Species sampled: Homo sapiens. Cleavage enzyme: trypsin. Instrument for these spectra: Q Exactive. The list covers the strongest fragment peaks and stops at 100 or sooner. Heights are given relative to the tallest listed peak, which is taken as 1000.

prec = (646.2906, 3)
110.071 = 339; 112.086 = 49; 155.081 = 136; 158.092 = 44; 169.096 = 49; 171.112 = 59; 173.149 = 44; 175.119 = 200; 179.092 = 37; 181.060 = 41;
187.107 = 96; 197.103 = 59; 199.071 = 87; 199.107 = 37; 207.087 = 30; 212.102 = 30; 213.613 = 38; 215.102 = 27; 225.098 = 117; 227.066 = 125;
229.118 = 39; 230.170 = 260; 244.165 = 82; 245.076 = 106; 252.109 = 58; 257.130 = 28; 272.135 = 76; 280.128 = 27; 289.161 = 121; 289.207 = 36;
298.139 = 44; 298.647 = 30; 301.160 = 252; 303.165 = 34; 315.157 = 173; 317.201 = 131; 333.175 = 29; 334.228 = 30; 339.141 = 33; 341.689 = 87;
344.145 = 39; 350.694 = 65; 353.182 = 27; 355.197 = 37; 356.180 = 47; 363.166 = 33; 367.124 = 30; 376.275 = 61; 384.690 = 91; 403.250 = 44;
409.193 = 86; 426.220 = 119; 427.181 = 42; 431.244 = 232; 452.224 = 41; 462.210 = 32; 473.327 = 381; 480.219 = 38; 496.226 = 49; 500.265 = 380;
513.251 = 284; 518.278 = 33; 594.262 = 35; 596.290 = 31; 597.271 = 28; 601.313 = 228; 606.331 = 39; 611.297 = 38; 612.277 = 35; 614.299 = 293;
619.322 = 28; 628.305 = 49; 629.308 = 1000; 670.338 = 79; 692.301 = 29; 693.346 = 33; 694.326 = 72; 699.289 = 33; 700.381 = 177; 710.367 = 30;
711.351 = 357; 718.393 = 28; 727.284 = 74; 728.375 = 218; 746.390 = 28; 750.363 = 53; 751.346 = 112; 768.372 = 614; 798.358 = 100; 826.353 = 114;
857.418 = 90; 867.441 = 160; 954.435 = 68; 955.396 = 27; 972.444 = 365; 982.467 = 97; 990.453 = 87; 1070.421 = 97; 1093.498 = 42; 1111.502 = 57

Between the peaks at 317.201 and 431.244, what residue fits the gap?
The gap equals 114.043 and corresponds to asparagine (N), which has a residue mass of 114.043.

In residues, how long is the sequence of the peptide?
Residues: 15.

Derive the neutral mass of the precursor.
Taking the proton mass 1.00728 off the m/z and then multiplying by 3 gives 1935.850 Da.

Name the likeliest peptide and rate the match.
(+229.16)-SNS(+79.97)EVEDVGPTSHNR
Probability: 99%

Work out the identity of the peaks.
110.071 [immonium H], 112.086 [immonium R-NH3], 155.081 [GP internal], 158.092 [y(1)-NH3], 171.112 [PT-CO internal], 175.119 [y(1)], 187.107 [DV-CO internal], 197.103 [SH-CO internal], 199.107 [PT internal], 207.087 [SH-H2O internal], 213.613 [y(3)(2+)], 215.102 [DV internal], 225.098 [SH internal], 227.066 [ED-H2O internal], 229.118 [EV internal], 230.170 [intact tag], 245.076 [ED internal], 252.109 [HN internal], 257.130 [y(4)(2+)], 272.135 [y(2)-NH3], 289.161 [y(2)], 289.207 [a(1)], 298.647 [y(5)-H2O(2+)], 317.201 [b(1)], 339.141 [SHN internal], 344.145 [VED internal], 355.197 [VGPT internal], 356.180 [y(6)(2+)], 384.690 [y(7)(2+)], 403.250 [a(2)], 409.193 [y(3)-NH3], 426.220 [y(3)], 431.244 [b(2)], 496.226 [y(4)-NH3], 500.265 [b(3)-H3PO4], 513.251 [y(4)], 596.290 [y(5)-H2O], 597.271 [y(5)-NH3], 614.299 [y(5)], 629.308 [b(4)-H3PO4], 693.346 [y(6)-H2O], 694.326 [y(6)-NH3], 699.289 [a(4)], 711.351 [y(6)], 727.284 [b(4)], 728.375 [b(5)-H3PO4], 750.363 [y(7)-H2O], 751.346 [y(7)-NH3], 768.372 [y(7)], 798.358 [a(5)], 826.353 [b(5)], 857.418 [b(6)-H3PO4], 867.441 [y(8)], 955.396 [b(6)], 972.444 [b(7)-H3PO4], 982.467 [y(9)], 1070.421 [b(7)], 1093.498 [y(10)-H2O], 1111.502 [y(10)]

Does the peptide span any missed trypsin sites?
No site was missed.

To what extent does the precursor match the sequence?
Calculation gives m/z 646.2915, hence an error of -1.4 ppm.

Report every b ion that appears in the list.
b1, b2, b4, b5, b6 and b7.